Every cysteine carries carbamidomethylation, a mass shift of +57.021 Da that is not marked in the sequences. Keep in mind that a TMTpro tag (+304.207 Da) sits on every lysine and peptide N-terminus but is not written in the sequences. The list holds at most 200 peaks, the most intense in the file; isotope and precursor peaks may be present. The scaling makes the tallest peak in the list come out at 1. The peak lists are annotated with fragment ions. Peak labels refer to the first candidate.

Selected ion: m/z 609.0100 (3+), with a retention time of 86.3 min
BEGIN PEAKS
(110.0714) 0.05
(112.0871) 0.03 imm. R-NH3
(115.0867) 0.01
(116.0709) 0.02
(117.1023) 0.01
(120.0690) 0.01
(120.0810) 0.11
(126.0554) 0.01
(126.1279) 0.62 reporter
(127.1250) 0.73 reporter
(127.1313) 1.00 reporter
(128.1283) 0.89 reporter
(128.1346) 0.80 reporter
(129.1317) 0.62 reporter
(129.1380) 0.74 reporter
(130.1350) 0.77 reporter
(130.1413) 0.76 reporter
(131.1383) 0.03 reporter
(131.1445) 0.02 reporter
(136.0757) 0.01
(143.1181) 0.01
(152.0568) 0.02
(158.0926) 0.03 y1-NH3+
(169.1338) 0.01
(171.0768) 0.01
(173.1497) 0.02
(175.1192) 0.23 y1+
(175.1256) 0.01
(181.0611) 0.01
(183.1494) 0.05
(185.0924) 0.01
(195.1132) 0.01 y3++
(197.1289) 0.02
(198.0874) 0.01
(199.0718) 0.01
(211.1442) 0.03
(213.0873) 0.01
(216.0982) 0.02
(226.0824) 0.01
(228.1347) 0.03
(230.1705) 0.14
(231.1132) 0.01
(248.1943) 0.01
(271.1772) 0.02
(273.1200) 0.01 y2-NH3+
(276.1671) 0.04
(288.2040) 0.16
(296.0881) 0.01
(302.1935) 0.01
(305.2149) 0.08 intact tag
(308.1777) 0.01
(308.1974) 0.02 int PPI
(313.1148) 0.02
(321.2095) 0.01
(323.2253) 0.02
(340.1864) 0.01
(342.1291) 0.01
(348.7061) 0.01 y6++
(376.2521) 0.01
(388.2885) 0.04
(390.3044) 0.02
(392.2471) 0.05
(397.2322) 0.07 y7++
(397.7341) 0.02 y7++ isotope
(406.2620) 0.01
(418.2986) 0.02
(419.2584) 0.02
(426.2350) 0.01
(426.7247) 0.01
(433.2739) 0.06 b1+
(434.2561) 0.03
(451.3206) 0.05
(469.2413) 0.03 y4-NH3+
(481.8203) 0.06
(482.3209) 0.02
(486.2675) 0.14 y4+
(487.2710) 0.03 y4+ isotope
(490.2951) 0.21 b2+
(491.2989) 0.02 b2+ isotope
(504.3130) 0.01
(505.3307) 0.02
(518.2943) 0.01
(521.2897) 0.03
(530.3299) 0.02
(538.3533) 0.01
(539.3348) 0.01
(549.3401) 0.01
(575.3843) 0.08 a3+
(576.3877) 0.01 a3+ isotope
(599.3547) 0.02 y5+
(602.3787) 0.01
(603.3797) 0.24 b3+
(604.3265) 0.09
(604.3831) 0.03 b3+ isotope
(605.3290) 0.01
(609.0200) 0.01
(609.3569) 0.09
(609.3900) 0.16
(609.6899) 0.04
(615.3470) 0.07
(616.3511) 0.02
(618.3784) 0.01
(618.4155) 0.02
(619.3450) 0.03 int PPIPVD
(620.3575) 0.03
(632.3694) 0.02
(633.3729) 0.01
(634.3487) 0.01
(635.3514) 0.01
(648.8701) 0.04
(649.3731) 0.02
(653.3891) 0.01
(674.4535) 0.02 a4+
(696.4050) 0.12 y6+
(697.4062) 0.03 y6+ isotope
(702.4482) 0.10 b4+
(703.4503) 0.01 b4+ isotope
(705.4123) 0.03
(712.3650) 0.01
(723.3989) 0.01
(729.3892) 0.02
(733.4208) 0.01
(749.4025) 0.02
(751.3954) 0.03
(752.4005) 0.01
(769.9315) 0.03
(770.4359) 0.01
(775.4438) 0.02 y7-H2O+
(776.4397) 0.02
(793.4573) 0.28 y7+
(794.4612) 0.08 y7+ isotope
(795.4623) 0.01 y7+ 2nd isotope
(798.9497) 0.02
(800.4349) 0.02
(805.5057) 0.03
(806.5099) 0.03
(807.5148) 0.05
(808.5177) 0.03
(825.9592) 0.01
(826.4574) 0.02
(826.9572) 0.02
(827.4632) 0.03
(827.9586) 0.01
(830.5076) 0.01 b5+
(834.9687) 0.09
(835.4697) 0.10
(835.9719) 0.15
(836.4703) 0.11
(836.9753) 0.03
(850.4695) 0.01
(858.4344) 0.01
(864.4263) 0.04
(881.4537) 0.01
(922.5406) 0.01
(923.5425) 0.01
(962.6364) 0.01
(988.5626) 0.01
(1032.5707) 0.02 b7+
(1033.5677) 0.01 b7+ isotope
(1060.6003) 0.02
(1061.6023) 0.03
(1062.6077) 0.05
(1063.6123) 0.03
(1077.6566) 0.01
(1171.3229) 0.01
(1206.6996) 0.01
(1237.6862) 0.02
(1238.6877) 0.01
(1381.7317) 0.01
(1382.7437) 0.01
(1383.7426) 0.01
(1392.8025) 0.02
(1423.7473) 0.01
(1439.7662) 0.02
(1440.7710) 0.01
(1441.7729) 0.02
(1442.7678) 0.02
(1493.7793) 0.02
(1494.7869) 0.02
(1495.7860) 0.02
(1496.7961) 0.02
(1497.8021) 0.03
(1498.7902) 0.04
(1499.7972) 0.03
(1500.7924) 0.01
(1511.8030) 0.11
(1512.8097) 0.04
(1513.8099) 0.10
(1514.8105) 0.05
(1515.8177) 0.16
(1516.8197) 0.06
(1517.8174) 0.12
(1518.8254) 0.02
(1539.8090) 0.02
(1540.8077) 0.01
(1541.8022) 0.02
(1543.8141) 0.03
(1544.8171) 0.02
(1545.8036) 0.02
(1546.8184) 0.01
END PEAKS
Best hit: QGIVQSDPPIPVDR, probability 0.99
Mods: only the fixed ones
Formula: C74[13C]7H134N20[15N]2O25
Share of listed intensity explained: 67%
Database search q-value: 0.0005
Source protein: ADP-ribosylation factor-binding protein GGA3 (GGA3, Q9NZ52)
Position in protein: 141-154

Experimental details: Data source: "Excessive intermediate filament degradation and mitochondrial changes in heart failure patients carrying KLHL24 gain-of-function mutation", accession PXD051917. Species of origin: Homo sapiens. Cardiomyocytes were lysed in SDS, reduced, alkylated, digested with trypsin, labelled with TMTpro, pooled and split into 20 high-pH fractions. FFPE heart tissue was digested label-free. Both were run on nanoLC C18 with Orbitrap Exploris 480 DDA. Protease for the digest: trypsin. The measurements used Orbitrap Exploris 480 as the mass spectrometer and HCD for fragmentation.